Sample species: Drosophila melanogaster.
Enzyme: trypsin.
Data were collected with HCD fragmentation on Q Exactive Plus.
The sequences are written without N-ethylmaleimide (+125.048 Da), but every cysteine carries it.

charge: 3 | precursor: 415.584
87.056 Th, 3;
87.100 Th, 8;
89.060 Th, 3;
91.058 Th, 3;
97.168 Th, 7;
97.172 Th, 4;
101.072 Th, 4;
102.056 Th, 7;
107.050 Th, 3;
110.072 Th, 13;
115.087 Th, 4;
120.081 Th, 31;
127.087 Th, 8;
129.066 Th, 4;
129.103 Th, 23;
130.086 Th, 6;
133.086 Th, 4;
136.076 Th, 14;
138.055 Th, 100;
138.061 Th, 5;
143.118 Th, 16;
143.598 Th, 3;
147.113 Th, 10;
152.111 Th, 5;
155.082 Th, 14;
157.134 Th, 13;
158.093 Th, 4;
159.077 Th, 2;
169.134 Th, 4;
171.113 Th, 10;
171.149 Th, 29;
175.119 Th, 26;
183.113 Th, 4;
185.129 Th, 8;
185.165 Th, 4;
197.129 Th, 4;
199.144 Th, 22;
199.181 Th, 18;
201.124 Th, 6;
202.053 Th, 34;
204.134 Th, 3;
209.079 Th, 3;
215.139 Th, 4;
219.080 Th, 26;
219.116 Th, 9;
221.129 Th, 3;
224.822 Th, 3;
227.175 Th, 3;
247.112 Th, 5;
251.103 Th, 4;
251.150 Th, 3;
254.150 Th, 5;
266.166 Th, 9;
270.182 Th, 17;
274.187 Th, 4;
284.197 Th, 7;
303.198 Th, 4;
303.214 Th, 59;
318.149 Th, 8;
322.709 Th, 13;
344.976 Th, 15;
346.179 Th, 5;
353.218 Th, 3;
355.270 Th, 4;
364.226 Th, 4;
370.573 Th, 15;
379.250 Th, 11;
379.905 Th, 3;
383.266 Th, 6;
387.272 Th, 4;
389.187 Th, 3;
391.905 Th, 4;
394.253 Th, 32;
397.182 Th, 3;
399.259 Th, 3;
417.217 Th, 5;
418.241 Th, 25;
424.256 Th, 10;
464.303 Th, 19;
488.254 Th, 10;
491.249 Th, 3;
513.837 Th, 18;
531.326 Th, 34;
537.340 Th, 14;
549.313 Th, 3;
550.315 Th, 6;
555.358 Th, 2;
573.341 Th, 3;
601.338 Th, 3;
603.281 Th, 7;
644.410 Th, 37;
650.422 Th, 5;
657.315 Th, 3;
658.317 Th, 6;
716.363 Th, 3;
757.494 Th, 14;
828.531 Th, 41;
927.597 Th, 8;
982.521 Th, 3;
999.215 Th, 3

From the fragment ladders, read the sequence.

From precursor m/z 415.584 and charge 3+, the neutral mass comes to 1243.730 Da.

y series | from C-terminus | start H2O + H+ (19.018):
y1 175.119: +156.101 = R
y2 303.214: +128.095 = K
y3 418.241: +115.027 = D
y4 531.326: +113.085 = L/I
y5 644.410: +113.084 = L/I
y6 757.494: +113.084 = L/I
y7 828.531: +71.037 = A
y8 927.597: +99.066 = V
How far from the last y ion to MH+? 317.14 = a gap, left open

b series from the N-terminal end, starting value H+ (1.007):
b2 219.080: +218.073 = a gap that fits A + M(+15.99), or M + S (order open)
b3 318.149: +99.069 = V
b4 417.217: +99.068 = V
b5 488.254: +71.037 = A
b6 601.338: +113.084 = L/I

Result: [218.073 Da]VVALLLDKR, incomplete where a mass is shown. Mass does not tell L from I, so L stands for either.

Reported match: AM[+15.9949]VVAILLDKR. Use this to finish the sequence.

AM[+15.9949] weighs 218.073, for the gap of 218.073.
The peptide's calculated mass is 1243.732 Da.

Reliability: 99%
Marked peaks:
y1	175.119
y2	303.214
y2 2+	152.111
y3	418.241
y4	531.326
y4 2+	266.166
y5	644.410
y5 2+	322.709
y6	757.494
y6 2+	379.250
y7	828.531
y8	927.597
y8 2+	464.303
y9 2+	513.837
y10 3+	391.905
b2	219.080
b3	318.149
b4	417.217
b5	488.254
b6	601.338
y1-NH3	158.093
y2-NH3 2+	143.598
b2-CH4SO	155.082
b3-CH4SO	254.150
b4-CH4SO	353.218
b5-CH4SO	424.256
b6-CH4SO	537.340
b7-CH4SO	650.422
a6	573.341
precursor-CH4SO 3+	394.253
internal VVA	270.182
internal VAI	284.197
internal M[+15.9949]VV	346.179
internal VVAI	383.266